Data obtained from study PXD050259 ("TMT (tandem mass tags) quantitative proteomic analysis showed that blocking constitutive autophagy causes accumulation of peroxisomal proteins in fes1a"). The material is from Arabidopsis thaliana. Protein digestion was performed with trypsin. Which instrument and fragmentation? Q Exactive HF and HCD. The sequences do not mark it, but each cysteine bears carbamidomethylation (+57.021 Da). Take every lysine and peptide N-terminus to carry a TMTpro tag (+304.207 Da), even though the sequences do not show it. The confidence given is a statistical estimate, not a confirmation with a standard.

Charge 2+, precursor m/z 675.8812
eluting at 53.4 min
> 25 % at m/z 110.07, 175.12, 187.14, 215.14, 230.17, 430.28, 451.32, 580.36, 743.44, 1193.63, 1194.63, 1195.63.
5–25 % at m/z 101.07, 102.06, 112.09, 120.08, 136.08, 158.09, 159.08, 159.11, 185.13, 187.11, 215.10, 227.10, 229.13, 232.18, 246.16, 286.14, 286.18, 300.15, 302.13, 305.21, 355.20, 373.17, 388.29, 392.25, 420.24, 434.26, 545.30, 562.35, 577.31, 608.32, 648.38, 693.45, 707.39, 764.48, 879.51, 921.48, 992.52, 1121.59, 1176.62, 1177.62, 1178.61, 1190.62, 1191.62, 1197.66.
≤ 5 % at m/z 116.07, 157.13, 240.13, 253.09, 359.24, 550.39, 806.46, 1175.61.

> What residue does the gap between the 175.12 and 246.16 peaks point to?
Measured gap 71.04 versus residue mass 71.04: a match to alanine (A).

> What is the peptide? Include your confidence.
* STDVVDAIAR (very strong)

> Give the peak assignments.
112.09 is Imm-R-NH3 | 158.09 is y1-NH3 | 175.12 is y1 | 229.13 is y2-NH3 | 246.16 is y2 | 286.14 is int(VDA) | 300.15 is int(DAI) | 305.21 is cleaved tag | 359.24 is y3 | 392.25 is b1 | 430.28 is y4 | 545.30 is y5 | 608.32 is b3 | 707.39 is b4 | 743.44 is y7 | 806.46 is b5 | 921.48 is b6 | 992.52 is b7

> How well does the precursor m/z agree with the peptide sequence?
The computed m/z is 675.8810; the error is therefore +0.2 ppm.

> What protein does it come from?
NADH dehydrogenase [ubiquinone] flavoprotein 1, mitochondrial (At5g08530, Q9FNN5), residues 383 to 392.